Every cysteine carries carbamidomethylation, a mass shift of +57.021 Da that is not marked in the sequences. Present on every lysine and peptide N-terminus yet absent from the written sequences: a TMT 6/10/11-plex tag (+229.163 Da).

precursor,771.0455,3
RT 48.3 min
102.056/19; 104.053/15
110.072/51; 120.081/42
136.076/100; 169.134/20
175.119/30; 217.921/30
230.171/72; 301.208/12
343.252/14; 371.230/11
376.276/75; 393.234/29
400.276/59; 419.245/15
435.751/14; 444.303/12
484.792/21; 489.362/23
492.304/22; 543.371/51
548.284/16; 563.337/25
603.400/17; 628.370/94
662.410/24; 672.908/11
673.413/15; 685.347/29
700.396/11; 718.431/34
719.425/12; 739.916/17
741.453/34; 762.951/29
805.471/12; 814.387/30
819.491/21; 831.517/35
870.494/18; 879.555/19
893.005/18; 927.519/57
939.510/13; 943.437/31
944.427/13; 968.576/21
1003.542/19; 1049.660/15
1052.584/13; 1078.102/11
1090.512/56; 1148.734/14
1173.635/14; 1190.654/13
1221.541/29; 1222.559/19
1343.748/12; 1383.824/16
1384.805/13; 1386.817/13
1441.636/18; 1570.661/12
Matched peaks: 136.076 Y immonium; 628.370 b4; 230.171 cleaved tag; 400.276 b2; 927.519 b7; 1090.512 y8; 110.072 H immonium; 120.081 F immonium; 741.453 b5; 943.437 y7; 814.387 y6; 175.119 y1; 1221.541 y9; 685.347 y5; 102.056 E immonium; 870.494 b6; 1441.636 y11; 548.284 y4; 419.245 y3; 104.053 M immonium; 1570.661 y12; 301.208 b1
Interpretation: AVPMIEGYMFEEHEMIR, 99%
Modified residues: only the fixed ones
Elemental formula: C100[13C]4H160N23[15N]O29S3
Precursor error: +4.2 ppm
Share of listed intensity explained: 50%
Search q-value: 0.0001
Protein's organism: Rattus norvegicus
Looks chimeric with: YVAVYNLIK, 2+, precursor 770.98. Ions: 376.276 y1; 489.362 y2; 492.304 b2; 563.337 b3; 662.410 b4; 879.555 y5; 939.510 b6; 1049.660 y7

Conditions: The sample was obtained from Rattus norvegicus. Digestion: trypsin. Setup: Q Exactive HF, HCD.